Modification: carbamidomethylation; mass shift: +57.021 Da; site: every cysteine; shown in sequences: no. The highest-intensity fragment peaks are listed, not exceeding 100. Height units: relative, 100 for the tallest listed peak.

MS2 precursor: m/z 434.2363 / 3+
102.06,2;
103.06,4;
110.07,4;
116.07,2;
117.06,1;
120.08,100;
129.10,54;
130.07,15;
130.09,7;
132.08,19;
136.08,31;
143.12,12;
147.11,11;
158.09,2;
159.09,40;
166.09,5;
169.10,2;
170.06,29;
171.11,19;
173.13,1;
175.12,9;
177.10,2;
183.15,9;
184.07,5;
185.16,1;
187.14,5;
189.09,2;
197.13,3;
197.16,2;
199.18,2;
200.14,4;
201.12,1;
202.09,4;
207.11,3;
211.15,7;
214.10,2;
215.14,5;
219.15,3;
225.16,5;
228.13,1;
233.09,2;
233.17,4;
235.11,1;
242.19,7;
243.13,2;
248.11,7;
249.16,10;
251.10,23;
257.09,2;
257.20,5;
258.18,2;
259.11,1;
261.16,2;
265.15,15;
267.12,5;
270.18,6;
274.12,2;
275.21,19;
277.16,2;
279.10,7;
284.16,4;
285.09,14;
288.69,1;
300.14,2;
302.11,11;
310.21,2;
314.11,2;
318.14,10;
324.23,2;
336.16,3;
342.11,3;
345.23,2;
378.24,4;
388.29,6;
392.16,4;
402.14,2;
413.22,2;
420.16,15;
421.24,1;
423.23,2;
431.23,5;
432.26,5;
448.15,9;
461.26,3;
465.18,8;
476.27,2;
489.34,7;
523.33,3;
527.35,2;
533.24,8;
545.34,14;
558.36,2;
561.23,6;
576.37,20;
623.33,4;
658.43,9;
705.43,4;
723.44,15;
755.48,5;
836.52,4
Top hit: WDYIFSTIKK (99%)
Mods: none
Theoretical neutral mass: 1299.6863 Da
Precursor error: +0.6 ppm
Bond coverage: 8 of 9
Identified fragments: 120.08 (imm F) | 129.10 (y1-H2O) | 130.09 (y1-NH3) | 136.08 (imm Y) | 147.11 (y1) | 159.09 (imm W) | 257.20 (y2-H2O) | 258.18 (y2-NH3) | 274.12 (a2) | 275.21 (y2) | 288.69 (y5(2+)) | 302.11 (b2) | 318.14 (int(FST-H2O)) | 336.16 (int(FST)) | 388.29 (y3) | 465.18 (b3) | 489.34 (y4) | 558.36 (y5-H2O) | 576.37 (y5) | 705.43 (y6-H2O) | 723.44 (y6) | 836.52 (y7)

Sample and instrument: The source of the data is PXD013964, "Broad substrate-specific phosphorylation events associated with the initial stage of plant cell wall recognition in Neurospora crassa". The sample under study is from Neurospora crassa. Conditions of this sample: strain: FGSC 2489; genotype: wild type; medium: Vogel's salts, pre-grown on 2% sucrose; treatment: D-galacturonic acid + L-rhamnose; dose: 1 mM each; time: 2 minute. Proteolysis: trypsin. The instrument was Q Exactive.